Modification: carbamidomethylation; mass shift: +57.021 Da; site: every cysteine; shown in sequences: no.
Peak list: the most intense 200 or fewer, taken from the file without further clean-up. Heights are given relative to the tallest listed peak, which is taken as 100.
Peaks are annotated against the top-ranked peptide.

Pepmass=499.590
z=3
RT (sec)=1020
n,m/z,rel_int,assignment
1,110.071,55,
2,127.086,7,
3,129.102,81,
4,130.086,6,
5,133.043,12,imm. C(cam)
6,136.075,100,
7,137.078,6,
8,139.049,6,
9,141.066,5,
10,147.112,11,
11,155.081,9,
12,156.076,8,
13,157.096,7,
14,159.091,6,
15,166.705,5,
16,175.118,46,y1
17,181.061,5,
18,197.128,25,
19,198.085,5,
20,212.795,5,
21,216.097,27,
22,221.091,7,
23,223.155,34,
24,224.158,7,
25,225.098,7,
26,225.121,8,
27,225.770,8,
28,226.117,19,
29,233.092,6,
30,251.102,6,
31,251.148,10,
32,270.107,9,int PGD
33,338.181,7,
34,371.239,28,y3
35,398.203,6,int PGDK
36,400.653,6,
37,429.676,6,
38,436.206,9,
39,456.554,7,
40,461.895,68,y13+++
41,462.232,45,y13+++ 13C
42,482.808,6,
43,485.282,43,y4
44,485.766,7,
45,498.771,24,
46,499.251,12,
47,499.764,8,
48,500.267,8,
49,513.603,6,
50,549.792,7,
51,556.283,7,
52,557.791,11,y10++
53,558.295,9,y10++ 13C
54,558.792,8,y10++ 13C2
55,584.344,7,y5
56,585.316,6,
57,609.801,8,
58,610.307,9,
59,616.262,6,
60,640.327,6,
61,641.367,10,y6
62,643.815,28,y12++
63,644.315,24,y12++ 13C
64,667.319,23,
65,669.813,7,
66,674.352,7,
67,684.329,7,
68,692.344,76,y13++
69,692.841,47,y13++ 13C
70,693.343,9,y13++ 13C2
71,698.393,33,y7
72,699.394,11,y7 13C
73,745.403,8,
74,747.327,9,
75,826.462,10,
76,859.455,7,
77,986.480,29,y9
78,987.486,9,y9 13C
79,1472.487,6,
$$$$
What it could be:
* IPGDKCQGGVNPVR (prob. 0.90)
Elemental formula: C62H105N21O20S | Theoretical neutral mass: 1495.7565 Da | Source protein: Sortilin (SORT1, Q99523)

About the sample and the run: The sample material stems from Homo sapiens. Sample conditions: material: urine; clinical group: healthy; extract: protein fraction (ultrafiltration retentate, digested); fraction: fraction 6; method: LC-MS/MS, Q Exactive. Fragmentation method: HCD.